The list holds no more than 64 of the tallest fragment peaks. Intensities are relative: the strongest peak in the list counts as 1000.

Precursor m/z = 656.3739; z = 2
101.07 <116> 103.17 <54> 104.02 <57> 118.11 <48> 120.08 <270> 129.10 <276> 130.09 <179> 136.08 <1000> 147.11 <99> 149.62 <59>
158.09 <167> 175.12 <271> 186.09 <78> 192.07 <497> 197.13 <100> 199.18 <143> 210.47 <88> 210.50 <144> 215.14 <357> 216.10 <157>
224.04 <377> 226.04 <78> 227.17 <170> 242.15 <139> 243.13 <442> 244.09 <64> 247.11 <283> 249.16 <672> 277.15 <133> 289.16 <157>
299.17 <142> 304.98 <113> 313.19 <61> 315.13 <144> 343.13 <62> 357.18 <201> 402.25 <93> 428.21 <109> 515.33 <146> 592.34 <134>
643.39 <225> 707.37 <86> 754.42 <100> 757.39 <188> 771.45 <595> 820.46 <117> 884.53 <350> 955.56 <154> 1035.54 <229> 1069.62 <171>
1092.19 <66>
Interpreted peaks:
175.12	y1
289.16	y2
402.25	y3
515.33	y4
643.39	y5
771.45	y6
884.53	y7
955.56	y8
1069.62	y9
243.13	b2
357.18	b3
428.21	b4
158.09	y1-NH3
754.42	y6-NH3
215.14	a2
299.17	internal NAI
313.19	internal AIQ
315.13	internal ENA
101.07	Q immonium
Sequence: LENAIQQLINR (high)
Elemental formula: C56H98N18O18
Monoisotopic mass: 1310.7306 Da
Bonds covered: 9 of 10
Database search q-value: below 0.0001
Protein's organism: Bacillus subtilis
Order taken from the database: L1-E2

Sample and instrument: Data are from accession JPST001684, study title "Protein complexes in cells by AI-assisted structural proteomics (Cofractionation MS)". Sampled organism(s): Bacillus subtilis subsp. subtilis str. 168. Sample details: strain: 168. Proteins were subjected to digestion with trypsin. The data come from Q Exactive.